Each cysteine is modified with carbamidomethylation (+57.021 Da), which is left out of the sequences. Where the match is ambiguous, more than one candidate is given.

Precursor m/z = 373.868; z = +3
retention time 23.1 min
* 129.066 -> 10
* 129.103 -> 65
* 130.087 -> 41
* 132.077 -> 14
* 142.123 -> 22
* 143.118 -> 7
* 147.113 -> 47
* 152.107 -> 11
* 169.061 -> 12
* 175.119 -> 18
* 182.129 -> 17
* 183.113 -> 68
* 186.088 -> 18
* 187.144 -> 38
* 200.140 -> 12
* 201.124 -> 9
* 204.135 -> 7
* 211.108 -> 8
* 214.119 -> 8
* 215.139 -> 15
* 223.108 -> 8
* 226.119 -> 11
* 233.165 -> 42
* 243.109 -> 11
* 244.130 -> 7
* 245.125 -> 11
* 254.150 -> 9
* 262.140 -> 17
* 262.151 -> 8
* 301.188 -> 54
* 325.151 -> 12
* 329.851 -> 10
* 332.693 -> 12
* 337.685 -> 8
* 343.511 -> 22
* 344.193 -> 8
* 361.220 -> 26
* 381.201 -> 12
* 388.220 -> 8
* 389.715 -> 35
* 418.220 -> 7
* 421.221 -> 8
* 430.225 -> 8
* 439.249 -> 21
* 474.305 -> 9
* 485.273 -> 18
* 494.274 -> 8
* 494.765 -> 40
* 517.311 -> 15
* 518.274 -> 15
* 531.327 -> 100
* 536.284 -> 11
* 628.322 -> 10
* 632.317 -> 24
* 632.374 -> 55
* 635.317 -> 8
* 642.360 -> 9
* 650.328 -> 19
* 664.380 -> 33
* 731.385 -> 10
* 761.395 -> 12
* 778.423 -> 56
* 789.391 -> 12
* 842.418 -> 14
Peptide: GGQVNFRVDK 0.99
Mods: none
Chemical formula: C48H78N16O15
Monoisotopic mass: 1118.5833 Da
Matched intensity: 36%
Bond coverage: 6 of 9
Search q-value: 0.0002
Precursor neutral mass: 1118.582 Da
Peak labels: 147.113 -> y(1), 262.140 -> y(2), 517.311 -> y(4), 664.380 -> y(5), 332.693 -> y(5)^2+, 778.423 -> y(6), 389.715 -> y(6)^2+, 439.249 -> y(7)^2+, 243.109 -> b(3), 129.103 -> y(1)-H2O, 130.087 -> y(1)-NH3, 244.130 -> y(2)-H2O, 761.395 -> y(6)-NH3, 381.201 -> y(6)-NH3^2+, 494.274 -> y(8)-H2O^2+, 494.765 -> y(8)-NH3^2+, 325.151 -> b(4)-NH3, 421.221 -> b(8)-NH3^2+, 418.220 -> internal-NFR, 518.274 -> internal-FRVD

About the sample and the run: The study covers Sulfurospirillum multivorans and Sulfurospirillum cavolei NBRC 109482. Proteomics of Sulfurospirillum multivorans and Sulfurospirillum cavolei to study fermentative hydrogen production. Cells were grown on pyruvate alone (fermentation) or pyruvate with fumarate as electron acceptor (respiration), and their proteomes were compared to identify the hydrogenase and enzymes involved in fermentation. Cleavage enzyme: trypsin. MS2 spectra: HCD, acquired on Orbitrap Fusion.